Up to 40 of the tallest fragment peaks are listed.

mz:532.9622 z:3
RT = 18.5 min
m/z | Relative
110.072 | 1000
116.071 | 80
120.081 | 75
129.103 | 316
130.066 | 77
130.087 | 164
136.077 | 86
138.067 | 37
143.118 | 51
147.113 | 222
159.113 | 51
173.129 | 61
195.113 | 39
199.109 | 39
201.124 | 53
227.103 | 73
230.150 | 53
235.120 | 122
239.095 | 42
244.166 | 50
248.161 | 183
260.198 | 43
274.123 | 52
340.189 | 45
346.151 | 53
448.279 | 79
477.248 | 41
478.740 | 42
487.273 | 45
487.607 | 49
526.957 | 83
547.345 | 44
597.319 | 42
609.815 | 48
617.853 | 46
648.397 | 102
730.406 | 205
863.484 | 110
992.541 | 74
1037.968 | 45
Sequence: HPELKESQTVSITK
Probability: 0.99
Modifications: none | Chemical formula: C69H117N19O24 | Precursor mass error: +8.1 ppm
Assigned peaks:
110.072,immonium H
116.071,y2-NH3++
129.103,y1-H2O+
130.087,y1-NH3+
147.113,y1+
173.129,int(TV-CO)
199.109,int(PE-CO)
201.124,int(TV)
227.103,int(PE)
230.150,y2-H2O+
235.120,b2+
248.161,y2+
340.189,int(PEL)
346.151,b3-H2O+
448.279,y4+
477.248,b4+
487.273,y13+++
487.607,y13+++ M+1
526.957,precursor-H2O+++
547.345,y5+
609.815,b11-H2O++
648.397,y6+
730.406,y13++
863.484,y8+
992.541,y9+

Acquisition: Taxon: Equus caballus. Proteins were cut into peptides with trypsin. Spectra were acquired by HCD fragmentation; the instrument was Q Exactive HF.